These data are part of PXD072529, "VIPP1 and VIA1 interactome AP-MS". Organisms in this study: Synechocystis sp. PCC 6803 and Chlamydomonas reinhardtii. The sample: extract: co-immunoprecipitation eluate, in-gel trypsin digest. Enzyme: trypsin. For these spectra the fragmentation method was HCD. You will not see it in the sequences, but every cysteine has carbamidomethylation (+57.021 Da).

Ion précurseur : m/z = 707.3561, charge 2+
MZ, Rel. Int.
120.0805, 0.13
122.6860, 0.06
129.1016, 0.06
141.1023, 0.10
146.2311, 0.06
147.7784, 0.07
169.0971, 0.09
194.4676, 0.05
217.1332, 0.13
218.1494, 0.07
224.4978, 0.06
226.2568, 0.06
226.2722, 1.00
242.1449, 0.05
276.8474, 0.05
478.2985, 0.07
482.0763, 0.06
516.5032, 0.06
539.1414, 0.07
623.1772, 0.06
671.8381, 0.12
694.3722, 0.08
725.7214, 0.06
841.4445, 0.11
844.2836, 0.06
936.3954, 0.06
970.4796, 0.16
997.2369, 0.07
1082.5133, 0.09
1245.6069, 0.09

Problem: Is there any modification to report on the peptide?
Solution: No reportable modification.

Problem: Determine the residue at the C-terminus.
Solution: The residue is lysine (K).

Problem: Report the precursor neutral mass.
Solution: The neutral mass is 1412.698 Da, from (m/z − 1.00728) × 2.

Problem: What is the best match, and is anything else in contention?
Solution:
  APFQEFTDFLAK	99%

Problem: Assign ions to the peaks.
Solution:
120.08 → immonium F
129.10 → y1-H2O
141.10 → a2
169.10 → b2
218.15 → y2
478.30 → y4
671.84 → y11^2+
694.37 → y6
841.44 → y7
936.40 → b8
970.48 → y8
1245.61 → y10

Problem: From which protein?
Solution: Small ribosomal subunit protein uS5 (CHLRE_01g039250v5, A0A2K3E794, Chlamydomonas reinhardtii), residues 262 to 273.

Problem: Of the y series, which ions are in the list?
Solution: y2, y4, y6, y7, y8, y10 and y11.